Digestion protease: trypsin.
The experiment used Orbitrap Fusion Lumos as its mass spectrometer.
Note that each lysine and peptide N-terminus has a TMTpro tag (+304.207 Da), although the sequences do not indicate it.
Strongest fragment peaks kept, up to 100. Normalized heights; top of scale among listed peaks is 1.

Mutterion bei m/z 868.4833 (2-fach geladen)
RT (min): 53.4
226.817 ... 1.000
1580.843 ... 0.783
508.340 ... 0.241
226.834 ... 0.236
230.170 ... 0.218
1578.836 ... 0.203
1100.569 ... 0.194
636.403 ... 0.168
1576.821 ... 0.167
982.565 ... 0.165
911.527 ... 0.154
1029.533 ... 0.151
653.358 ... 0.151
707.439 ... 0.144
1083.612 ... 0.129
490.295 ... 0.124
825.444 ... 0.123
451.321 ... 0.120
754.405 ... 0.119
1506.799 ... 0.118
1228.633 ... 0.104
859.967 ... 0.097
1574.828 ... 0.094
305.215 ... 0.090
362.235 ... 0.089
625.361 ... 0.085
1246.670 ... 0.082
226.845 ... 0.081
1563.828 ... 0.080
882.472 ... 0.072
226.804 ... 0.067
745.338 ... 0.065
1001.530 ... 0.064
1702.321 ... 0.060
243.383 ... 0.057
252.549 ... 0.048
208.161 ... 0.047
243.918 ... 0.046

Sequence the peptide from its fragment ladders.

For precursor m/z 868.4833 and charge 2+: neutral mass 1734.952 Da.

y ladder (C-terminus first), start = water + proton (19.018):
y1 451.321: +432.303 = K(+304.21)
y2 508.340: +57.019 = G
y3 636.403: +128.063 = Q
y4 707.439: +71.036 = A
y6 911.527: +204.088 = maybe F + G; order not shown
y7 982.565: +71.038 = A
y8 1083.612: +101.047 = T
y9 1246.670: +163.058 = Y
From the last y ion up to MH+: 489.29 = maybe A + N, or G + Q, after taking off the terminal +304.21; order not shown

The b ladder begins at 1.007 (a proton) and is read from the N-terminus:
b1 362.235: +361.228 = G with the terminal +304.21
b2 490.295: +128.060 = Q
b3 653.358: +163.063 = Y
b4 754.405: +101.047 = T
b5 825.444: +71.039 = A
b6 882.472: +57.028 = G
b7 1029.533: +147.061 = F
b8 1100.569: +71.036 = A
b9 1228.633: +128.064 = Q
MH+ - H2O - last b ion: 489.32 = maybe G + K(+304.21); order not shown

With a calculated mass of 1734.955 Da, GQYTAGFAQGK is the matched peptide.

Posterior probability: 99%
Identified fragments: 451.321 y1 | 508.340 y2 | 636.403 y3 | 707.439 y4 | 911.527 y6 | 982.565 y7 | 1083.612 y8 | 1246.670 y9 | 362.235 b1 | 490.295 b2 | 653.358 b3 | 754.405 b4 | 825.444 b5 | 882.472 b6 | 1029.533 b7 | 1100.569 b8 | 1228.633 b9 | 625.361 a3 | 859.967 p-NH3²⁺ | 305.215 tag ion